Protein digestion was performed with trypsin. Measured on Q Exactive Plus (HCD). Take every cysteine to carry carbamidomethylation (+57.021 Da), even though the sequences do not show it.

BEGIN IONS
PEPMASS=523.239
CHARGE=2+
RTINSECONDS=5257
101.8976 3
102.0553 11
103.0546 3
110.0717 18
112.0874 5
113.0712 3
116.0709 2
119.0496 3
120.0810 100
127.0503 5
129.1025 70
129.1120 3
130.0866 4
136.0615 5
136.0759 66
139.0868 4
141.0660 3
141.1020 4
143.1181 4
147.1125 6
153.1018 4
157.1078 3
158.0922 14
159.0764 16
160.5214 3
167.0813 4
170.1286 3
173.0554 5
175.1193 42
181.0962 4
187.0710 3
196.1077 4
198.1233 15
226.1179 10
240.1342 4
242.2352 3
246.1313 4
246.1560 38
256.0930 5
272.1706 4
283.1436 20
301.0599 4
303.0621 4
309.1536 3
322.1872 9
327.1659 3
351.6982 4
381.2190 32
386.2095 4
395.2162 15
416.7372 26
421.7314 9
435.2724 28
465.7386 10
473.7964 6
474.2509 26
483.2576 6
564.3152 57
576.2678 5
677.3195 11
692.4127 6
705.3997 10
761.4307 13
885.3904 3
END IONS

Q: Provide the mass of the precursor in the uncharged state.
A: 1044.463 Da; that is (m/z − 1.00728) times 2.

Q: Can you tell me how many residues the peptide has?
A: Its length is 8 residues.

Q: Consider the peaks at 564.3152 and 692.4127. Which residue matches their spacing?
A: Here the gap is 128.0975, a match for lysine (K) with its residue mass of 128.0950.

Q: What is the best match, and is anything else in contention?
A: {"DAS[+79.9663]KELFR": "99%"}

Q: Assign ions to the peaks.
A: y1 (175.1193); y2 (322.1872); y3 (435.2724); y4 (564.3152); y5 (692.4127); b2 (187.0710); y1-H2O (157.1078); y1-NH3 (158.0922); y6-H3PO4 (761.4307); y6-H3PO4 2+ (381.2190); y7-H3PO4 2+ (416.7372); b3-H3PO4 (256.0930); a2 (159.0764); precursor-H3PO4 2+ (474.2509); Imm-E (102.0553); Imm-R-NH3 (112.0874); Imm-F (120.0810)

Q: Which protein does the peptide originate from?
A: HCLS1-binding protein 3 (HS1BP3, Q53T59), residues 300 to 307.

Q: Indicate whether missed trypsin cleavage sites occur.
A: 1 altogether: after K4.

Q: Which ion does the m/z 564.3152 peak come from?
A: For m/z 564.3152, the assignment is y4: the last 4 residues (ELFR), charge 1+.

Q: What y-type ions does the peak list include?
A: y1, y2, y3, y4 and y5.